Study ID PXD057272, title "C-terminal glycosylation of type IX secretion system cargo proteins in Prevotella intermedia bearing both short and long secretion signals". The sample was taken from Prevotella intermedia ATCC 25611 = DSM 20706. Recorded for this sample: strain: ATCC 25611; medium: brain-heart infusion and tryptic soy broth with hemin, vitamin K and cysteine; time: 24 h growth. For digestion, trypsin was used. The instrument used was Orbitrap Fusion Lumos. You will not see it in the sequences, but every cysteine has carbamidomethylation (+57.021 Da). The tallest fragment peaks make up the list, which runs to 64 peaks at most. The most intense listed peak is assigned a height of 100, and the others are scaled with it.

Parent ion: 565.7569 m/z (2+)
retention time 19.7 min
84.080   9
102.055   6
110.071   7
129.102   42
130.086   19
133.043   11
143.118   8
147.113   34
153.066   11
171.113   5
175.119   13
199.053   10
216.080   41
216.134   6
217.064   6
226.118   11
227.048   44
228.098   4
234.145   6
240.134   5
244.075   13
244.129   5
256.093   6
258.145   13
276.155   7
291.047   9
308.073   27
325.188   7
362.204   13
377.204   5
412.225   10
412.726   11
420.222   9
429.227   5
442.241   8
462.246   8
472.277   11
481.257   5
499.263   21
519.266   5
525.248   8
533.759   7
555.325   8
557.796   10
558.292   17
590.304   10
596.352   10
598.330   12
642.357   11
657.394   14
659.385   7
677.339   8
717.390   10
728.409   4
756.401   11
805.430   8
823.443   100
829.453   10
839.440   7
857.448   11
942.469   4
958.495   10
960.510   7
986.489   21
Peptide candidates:
  CM[+15.9949]PQVHGASK, almost certain
Modifications: oxidation on M2 | Formula: C45H75N15O15S2 | Mass error: -1.4 ppm | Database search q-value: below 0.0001 | Precursor neutral mass: 1129.499 Da | Residues the ladder does not order: C1-M2, P3-Q4, G7-A8
Peak assignments:
imm. K-NH3 84.08
imm. H 110.07
y1-H2O 129.10
y1-NH3 130.09
a1 133.04
y1 147.11
y2-H2O 216.13
y2 234.15
b2-CH4SO 244.08
b2 308.07
int(PQV) 325.19
y4 362.20
y8^2 412.23
int(PQVH) 462.25
y5-H2O 481.26
y5 499.26
int(PQVHG) 519.27
prec-CH4SO^2 533.76
int(PQVHGA) 590.30
y6 598.33
y8-H2O 805.43
y8 823.44